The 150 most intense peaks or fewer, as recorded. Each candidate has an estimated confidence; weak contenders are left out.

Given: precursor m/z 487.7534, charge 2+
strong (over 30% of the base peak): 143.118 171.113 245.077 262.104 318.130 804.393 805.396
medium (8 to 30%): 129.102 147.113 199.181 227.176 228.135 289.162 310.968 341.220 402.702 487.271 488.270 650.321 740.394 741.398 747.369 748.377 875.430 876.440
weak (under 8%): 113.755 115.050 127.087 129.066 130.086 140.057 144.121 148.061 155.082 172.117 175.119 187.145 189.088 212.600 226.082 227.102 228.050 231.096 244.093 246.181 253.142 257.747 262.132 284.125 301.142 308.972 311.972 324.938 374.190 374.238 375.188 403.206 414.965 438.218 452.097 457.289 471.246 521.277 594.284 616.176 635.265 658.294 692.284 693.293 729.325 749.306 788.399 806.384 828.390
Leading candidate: VAGPEM(ox)QVK (prob. 99%)
Mods: oxidation on M6; Elemental formula: C41H71N11O14S; Theoretical neutral mass: 973.4903 Da; Mass error: +2.0 ppm; Taxon: Homo sapiens; Residues whose order the peaks leave open: none
Annotation:
127.09	int(GP-CO)
129.07	int(AG)
129.10	y1-H2O
130.09	y1-NH3
143.12	a2
144.12	a2 iso1
147.11	y1
155.08	int(GP)
171.11	b2
172.12	b2 iso1
227.10	int(PE)
228.14	b3
246.18	y2
284.13	int(GPE)
374.19	y6++
374.24	y3
402.70	y7++
403.21	y7++ iso1
438.22	y8++
521.28	y4
650.32	y5
729.33	b7
740.39	y7-CH4SO
741.40	y7-CH4SO iso1
747.37	y6
748.38	y6 iso1
804.39	y7
805.40	y7 iso1
828.39	b8
875.43	y8
876.44	y8 iso1

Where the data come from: Taxon: Homo sapiens. Note that fragmentation was by HCD.